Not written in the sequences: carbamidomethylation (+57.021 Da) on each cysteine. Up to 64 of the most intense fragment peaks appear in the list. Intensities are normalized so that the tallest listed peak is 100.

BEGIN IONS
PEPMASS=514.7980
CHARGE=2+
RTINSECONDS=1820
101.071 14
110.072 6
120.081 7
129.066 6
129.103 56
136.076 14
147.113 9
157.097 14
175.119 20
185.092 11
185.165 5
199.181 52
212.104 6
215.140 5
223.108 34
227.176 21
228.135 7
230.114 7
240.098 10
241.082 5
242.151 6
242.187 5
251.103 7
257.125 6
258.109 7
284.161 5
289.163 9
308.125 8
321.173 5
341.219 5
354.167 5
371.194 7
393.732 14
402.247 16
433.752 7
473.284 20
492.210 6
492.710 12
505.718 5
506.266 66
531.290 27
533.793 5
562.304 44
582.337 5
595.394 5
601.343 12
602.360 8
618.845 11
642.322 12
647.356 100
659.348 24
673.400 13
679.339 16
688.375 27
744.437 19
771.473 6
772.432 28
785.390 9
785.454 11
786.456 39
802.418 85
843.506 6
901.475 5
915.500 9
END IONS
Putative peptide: LLNSQGQLR 0.99
PTMs: none | Formula: C43H77N15O14 | Precursor error: +3.9 ppm | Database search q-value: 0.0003 | Precursor neutral mass: 1027.581 Da | Order not fixed by the main ion series: G6-L8
Matched peaks: y1 +R (175.119); y4 +GQL (473.284); y5 +Q (601.343); y6 +S (688.375); y7 +N (802.418); y8 +L (915.500); b2 +LL (227.176); b3 +N (341.219); y7-NH3 (785.390); a2 (199.181); Q immonium (101.071)

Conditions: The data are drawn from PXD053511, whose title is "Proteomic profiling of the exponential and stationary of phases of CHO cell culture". Material from Cricetulus griseus was analysed. Sample details: strain: CHO-K1GS (non-antibody producing); material: cell pellet; medium: CD FortiCHO with 4 mM L-glutamine; treatment: cycloheximide before harvest; dose: 100 µg/ml for 5 min; time: 96 h (exponential phase). Proteolysis: trypsin. Fragmentation by HCD; spectra measured on Orbitrap Eclipse.